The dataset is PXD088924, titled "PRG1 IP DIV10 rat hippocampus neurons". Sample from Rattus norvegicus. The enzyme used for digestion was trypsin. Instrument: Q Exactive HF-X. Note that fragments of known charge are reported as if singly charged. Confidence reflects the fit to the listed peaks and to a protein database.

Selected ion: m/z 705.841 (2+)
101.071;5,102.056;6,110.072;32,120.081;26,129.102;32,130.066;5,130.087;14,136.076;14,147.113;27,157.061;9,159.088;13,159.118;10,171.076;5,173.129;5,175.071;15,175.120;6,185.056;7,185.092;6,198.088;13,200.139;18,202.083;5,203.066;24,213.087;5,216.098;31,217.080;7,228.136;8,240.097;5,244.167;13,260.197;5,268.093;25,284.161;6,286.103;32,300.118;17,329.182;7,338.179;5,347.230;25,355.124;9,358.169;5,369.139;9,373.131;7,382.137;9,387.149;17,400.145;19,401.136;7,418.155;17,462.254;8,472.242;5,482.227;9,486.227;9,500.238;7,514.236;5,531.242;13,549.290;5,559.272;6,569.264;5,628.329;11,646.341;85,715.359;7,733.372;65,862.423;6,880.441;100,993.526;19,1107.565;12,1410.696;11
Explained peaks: y1 at 147.113 | y2 at 260.197 | y3 at 347.230 | y4 at 462.254 | y5 at 549.290 | y6 at 646.341 | y7 at 733.372 | y8 at 880.441 | y9 at 993.526 | y10 at 1107.565 | b2 at 203.066 | b4 at 418.155 | b5 at 531.242 | y1-H2O at 129.102 | y1-NH3 at 130.087 | y6-H2O at 628.329 | y7-H2O at 715.359 | y8-H2O at 862.423 | b2-H2O at 185.056 | b3-H2O at 286.103 | b4-H2O at 400.145 | b4-NH3 at 401.136 | a2 at 175.071 | SP internal at 185.092 | TN-H2O internal at 198.088 | NI-CO internal at 200.139 | TN internal at 216.098 | NI internal at 228.136 | PSD internal at 300.118 | TNI internal at 329.182 | SPSD internal at 387.149 | PSDSL internal at 500.238 | imm F at 120.081
Candidates, best first:
1. DSTNIFSPSDSLK (firm, 99%)
Share of listed intensity explained: 72%
Cleavages seen: 11 of 12
Source protein: Ataxin-10 (Atxn10, Q9ER24)
Protein positions: 346-358
Protein's organism: Rattus norvegicus
Observed mass: 1409.667 Da